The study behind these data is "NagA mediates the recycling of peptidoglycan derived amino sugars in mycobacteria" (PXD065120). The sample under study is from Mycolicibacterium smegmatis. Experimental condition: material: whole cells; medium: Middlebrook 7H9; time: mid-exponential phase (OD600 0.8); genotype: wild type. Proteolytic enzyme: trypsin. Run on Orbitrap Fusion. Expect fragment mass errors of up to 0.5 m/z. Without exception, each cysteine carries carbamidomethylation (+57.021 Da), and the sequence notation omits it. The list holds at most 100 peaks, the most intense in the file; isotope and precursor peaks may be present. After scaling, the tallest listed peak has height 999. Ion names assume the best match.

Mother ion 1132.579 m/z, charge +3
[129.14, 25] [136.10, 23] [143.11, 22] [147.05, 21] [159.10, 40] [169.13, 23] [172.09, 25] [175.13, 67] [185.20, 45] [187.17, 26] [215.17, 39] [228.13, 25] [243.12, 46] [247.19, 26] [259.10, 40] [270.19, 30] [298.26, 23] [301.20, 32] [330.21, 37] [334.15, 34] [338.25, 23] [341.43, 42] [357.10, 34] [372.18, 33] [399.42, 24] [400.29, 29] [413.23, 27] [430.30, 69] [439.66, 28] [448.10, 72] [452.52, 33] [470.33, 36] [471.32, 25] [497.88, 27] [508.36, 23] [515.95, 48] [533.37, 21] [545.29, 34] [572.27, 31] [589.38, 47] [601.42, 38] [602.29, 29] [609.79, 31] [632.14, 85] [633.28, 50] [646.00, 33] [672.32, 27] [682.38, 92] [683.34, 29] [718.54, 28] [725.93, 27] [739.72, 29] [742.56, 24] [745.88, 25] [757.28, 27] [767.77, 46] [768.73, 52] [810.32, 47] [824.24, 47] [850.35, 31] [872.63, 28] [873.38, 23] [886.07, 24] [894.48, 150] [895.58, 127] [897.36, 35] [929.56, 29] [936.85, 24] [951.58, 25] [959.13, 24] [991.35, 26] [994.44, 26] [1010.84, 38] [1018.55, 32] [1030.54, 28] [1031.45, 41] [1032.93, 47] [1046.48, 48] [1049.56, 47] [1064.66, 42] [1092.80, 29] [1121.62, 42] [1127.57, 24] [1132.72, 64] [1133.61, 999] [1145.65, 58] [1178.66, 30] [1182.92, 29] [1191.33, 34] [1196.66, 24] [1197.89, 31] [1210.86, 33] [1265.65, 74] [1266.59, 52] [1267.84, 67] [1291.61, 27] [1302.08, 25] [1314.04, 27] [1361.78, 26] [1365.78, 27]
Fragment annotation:
ion	m/z
y1 +R	175.13
y4 +AAL	430.30
y5 +D	545.29
y6 +H	682.38
y7^2+ +D	399.42
y8 +P	894.48
y10 +AV	1064.66
y11 +G	1121.62
y13 +GS	1265.65
b3 +YAV	334.15
b5 +VR	589.38
b10	1030.54
b10^2+	515.95
b12^2+ +FL	646.00
b13 +A	1361.78
b16^2+ +DGI	824.24
y2-18	270.19
y4-17	413.23
imm(Y)	136.10
y6 isotope	683.34
y13 isotope	1266.59
Best hit: YAVVRPASGEFLADGIIEEIGSGAVPDHDAALR (firm, 99%)
Mods: none | Elemental formula: C150H235N41O49 | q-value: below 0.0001 | Species: Mycolicibacterium smegmatis | Order taken from the database: Y1-V3, V4-R5, P6-E10, F11-L12, D14-I16, I17-I20, G21-S22, A24-V25, A30-L32